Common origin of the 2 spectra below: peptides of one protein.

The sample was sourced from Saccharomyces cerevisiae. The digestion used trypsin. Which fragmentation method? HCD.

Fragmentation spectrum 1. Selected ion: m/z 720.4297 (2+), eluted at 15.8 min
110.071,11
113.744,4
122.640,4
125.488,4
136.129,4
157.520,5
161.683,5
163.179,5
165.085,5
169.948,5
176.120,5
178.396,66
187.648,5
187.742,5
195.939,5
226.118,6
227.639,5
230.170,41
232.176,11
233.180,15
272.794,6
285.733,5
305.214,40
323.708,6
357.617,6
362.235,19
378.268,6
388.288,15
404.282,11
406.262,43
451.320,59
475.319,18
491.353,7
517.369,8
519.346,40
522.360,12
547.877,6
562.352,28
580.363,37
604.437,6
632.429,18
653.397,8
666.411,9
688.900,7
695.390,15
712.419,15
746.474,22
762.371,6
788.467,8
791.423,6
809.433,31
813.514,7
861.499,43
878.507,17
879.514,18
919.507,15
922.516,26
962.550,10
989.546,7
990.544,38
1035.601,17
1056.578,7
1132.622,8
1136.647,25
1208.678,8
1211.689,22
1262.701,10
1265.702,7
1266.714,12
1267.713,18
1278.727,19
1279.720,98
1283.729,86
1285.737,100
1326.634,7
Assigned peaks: 305.214 cleaved tag, 362.235 b1, 451.320 y1, 475.319 b2, 522.360 y2, 562.352 b3, 653.397 y3, 878.507 y5, 879.514 y5 M+1, 989.546 b7
Proposed peptide: [TMTpro]-GLSPQMAK[TMTpro] (prob. 0.98)

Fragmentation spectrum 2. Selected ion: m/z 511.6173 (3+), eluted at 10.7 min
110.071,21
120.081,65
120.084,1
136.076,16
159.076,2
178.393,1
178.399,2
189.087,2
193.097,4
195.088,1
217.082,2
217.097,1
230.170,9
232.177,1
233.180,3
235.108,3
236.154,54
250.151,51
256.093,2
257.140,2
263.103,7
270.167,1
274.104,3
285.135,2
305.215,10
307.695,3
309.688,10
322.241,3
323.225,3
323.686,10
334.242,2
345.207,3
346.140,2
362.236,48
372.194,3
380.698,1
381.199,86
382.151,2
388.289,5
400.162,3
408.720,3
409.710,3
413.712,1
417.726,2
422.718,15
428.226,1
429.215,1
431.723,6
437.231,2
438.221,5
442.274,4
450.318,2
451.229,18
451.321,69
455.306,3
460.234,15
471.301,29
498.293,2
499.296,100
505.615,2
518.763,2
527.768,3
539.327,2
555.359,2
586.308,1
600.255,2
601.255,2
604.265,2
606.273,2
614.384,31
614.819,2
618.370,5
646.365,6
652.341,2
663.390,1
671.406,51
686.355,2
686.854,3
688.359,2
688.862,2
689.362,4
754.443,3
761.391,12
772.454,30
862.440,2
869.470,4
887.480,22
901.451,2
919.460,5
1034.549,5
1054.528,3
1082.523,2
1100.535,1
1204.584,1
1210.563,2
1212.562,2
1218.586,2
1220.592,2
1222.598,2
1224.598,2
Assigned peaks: 110.071 imm H, 120.081 imm F, 136.076 imm Y, 159.076 internal TG, 189.087 internal DT-CO, 217.082 internal DT, 235.108 internal FD-CO, 250.151 b2 2+, 256.093 internal DTG-H2O, 257.140 internal HF-CO, 263.103 internal FD, 274.104 internal DTG, 285.135 internal HF, 305.215 cleaved tag, 307.695 y2 2+, 323.686 b3 2+, 334.242 a1, 362.236 b1, 372.194 b4-H2O 2+, 381.199 b4 2+, 400.162 internal HFD, 422.718 b5-H2O 2+, 431.723 b5 2+, 451.229 b6-H2O 2+, 451.321 y1, 460.234 b6 2+, 471.301 a2, 499.296 b2, 505.615 prec-H2O 3+, 586.308 y7 2+, 614.384 y2, 618.370 a3, 646.365 b3, 671.406 y3, 754.443 y4-H2O, 761.391 b4, 772.454 y4, 862.440 b5, 869.470 y5-H2O, 887.480 y5, 901.451 b6-H2O, 919.460 b6, 1034.549 y6, 1054.528 a7, 1082.523 b7
Proposed peptide: [TMTpro]-GHFDTGYK[TMTpro] (prob. 0.99)

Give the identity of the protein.
Succinate--CoA ligase [ADP-forming] subunit beta, mitochondrial (LSC2, P53312).

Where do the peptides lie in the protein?
GHFDTGYK (87-94), GLSPQMAK (191-198).

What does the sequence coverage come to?
Coverage: 16 of 427 residues, 4%.